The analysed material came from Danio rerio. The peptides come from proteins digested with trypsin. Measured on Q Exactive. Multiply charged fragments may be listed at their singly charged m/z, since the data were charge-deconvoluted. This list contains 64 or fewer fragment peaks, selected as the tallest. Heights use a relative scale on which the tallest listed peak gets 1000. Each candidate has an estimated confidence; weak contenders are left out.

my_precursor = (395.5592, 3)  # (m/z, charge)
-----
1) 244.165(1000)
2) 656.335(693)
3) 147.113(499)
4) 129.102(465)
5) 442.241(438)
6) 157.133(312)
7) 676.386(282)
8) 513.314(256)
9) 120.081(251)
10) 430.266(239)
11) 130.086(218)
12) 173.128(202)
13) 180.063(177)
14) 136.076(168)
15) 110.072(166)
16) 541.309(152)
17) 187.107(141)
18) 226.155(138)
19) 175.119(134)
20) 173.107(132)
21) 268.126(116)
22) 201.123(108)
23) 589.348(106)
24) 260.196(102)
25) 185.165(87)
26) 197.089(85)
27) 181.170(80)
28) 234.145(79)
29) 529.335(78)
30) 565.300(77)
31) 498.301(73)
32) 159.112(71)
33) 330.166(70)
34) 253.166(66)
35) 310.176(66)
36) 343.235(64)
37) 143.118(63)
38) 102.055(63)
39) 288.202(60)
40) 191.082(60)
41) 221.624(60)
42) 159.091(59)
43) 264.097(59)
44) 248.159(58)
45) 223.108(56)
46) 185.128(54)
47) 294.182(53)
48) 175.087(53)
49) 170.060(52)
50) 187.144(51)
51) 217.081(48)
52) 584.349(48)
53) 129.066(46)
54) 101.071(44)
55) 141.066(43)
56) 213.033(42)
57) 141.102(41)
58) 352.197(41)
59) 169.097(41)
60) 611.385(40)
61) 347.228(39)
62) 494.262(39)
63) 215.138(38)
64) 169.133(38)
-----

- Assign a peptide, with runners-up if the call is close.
  LRGDVDVSVPK (very strong)

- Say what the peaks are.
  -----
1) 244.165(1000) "y2"
2) 656.335(693) "b6"
3) 147.113(499) "y1"
4) 129.102(465) "y1-H2O"
5) 442.241(438) "b4"
6) 157.133(312) "n/a"
7) 676.386(282) "n/a"
8) 513.314(256) "a5"
9) 120.081(251) "n/a"
10) 430.266(239) "y4"
11) 130.086(218) "y1-NH3"
12) 173.128(202) "n/a"
13) 180.063(177) "n/a"
14) 136.076(168) "n/a"
15) 110.072(166) "n/a"
16) 541.309(152) "b5"
17) 187.107(141) "n/a"
18) 226.155(138) "y2-H2O"
19) 175.119(134) "n/a"
20) 173.107(132) "n/a"
21) 268.126(116) "n/a"
22) 201.123(108) "n/a"
23) 589.348(106) "n/a"
24) 260.196(102) "n/a"
25) 185.165(87) "n/a"
26) 197.089(85) "n/a"
27) 181.170(80) "n/a"
28) 234.145(79) "n/a"
29) 529.335(78) "y5"
30) 565.300(77) "n/a"
31) 498.301(73) "n/a"
32) 159.112(71) "n/a"
33) 330.166(70) "n/a"
34) 253.166(66) "b2-NH3"
35) 310.176(66) "n/a"
36) 343.235(64) "y3"
37) 143.118(63) "n/a"
38) 102.055(63) "n/a"
39) 288.202(60) "n/a"
40) 191.082(60) "n/a"
41) 221.624(60) "b4++"
42) 159.091(59) "n/a"
43) 264.097(59) "n/a"
44) 248.159(58) "n/a"
45) 223.108(56) "n/a"
46) 185.128(54) "n/a"
47) 294.182(53) "n/a"
48) 175.087(53) "n/a"
49) 170.060(52) "n/a"
50) 187.144(51) "n/a"
51) 217.081(48) "n/a"
52) 584.349(48) "n/a"
53) 129.066(46) "n/a"
54) 101.071(44) "n/a"
55) 141.066(43) "n/a"
56) 213.033(42) "n/a"
57) 141.102(41) "n/a"
58) 352.197(41) "n/a"
59) 169.097(41) "n/a"
60) 611.385(40) "n/a"
61) 347.228(39) "n/a"
62) 494.262(39) "n/a"
63) 215.138(38) "n/a"
64) 169.133(38) "n/a"
-----

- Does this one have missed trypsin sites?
  The count is 1, after R2.